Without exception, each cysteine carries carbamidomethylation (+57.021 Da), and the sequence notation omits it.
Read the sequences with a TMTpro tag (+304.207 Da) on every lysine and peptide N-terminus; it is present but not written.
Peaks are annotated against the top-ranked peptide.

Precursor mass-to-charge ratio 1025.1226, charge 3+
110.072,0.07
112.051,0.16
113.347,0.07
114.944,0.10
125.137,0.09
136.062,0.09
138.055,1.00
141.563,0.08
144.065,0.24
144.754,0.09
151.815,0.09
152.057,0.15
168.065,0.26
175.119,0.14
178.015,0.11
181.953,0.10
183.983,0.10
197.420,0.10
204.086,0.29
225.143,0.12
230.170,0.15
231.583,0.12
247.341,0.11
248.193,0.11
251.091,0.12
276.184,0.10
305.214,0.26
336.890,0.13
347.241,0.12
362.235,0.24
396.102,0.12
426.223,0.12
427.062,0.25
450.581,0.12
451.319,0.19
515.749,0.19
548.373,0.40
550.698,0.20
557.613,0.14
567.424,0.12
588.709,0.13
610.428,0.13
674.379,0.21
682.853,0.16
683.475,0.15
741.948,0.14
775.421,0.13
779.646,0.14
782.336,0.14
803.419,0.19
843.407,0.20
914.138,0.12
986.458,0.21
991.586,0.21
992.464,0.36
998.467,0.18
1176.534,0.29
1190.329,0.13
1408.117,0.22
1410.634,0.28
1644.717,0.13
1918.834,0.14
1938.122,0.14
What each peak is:
451.319 y1
548.373 y2
991.586 y6
682.853 y9²⁺
362.235 b1
674.379 b4
803.419 b5
1176.534 b8
843.407 y12-H3PO4²⁺
775.421 a5
992.464 p-H3PO4³⁺
110.072 immonium H
305.214 cleaved tag
Interpretation: GPSQEEEDNHS[Phospho]DEEDRASEPK
How sure: strong
Runners-up: none
Modifications: phosphorylation on S11
Elemental formula: C109[13C]14H192N31[15N]4O54P
Precursor mass error: +0.6 ppm
Share of listed intensity explained: 27%
Backbone bonds with an ion: 8 of 20
From protein: Zinc finger CCCH domain-containing protein 18 (ZC3H18, Q86VM9)
Location: 57-77
Species: Homo sapiens
Observed mass: 3072.346 Da

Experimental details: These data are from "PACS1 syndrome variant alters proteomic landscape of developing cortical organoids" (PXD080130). The sample material stems from Homo sapiens. The sample was digested using trypsin. Setup: Orbitrap Fusion Lumos, HCD.